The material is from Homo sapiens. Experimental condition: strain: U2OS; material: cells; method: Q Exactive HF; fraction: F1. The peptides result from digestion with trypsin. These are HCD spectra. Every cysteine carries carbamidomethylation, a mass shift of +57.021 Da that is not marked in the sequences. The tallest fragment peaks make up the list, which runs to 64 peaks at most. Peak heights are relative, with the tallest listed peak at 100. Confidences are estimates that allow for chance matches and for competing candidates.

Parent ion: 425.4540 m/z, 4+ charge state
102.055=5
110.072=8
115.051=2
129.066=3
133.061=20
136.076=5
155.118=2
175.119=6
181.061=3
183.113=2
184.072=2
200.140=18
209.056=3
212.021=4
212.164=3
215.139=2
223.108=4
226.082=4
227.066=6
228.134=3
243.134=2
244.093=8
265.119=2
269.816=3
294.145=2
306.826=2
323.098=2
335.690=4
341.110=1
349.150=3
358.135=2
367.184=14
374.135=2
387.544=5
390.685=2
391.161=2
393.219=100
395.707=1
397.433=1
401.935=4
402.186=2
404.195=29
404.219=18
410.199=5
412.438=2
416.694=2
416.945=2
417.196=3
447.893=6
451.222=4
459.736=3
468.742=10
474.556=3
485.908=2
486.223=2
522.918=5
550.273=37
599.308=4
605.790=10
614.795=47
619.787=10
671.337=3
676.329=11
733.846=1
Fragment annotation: 175.119 y1, 335.690 y5(2+), 404.219 y6(2+), 269.816 y6(3+), 468.742 y7(2+), 550.273 y8(2+), 367.184 y8(3+), 614.795 y9(2+), 410.199 y9(3+), 671.337 y10(2+), 447.893 y10(3+), 485.908 y11(3+), 244.093 b2, 358.135 b3, 395.707 y6-NH3(2+), 459.736 y7-H2O(2+), 605.790 y9-H2O(2+), 226.082 b2-H2O, 227.066 b2-NH3, 341.110 b3-NH3, 200.140 internal NI-CO, 215.139 internal IE-CO, 228.134 internal NI, 243.134 internal IE, 102.055 immonium E, 110.072 immonium H, 136.076 immonium Y
Plausible peptides: {"DQNIEYEHQNPRR": 0.99}
Mods: none
Monoisotopic mass: 1697.7870 Da
Mass error: -0.1 ppm
Backbone bonds with an ion: 8 of 12
Protein match: Zinc finger protein 440 (ZNF440, Q8IYI8)
Protein's organism: Homo sapiens
Observed mass: 1697.787 Da
Order not shown by the fragments: D1-Q2, Q9-R12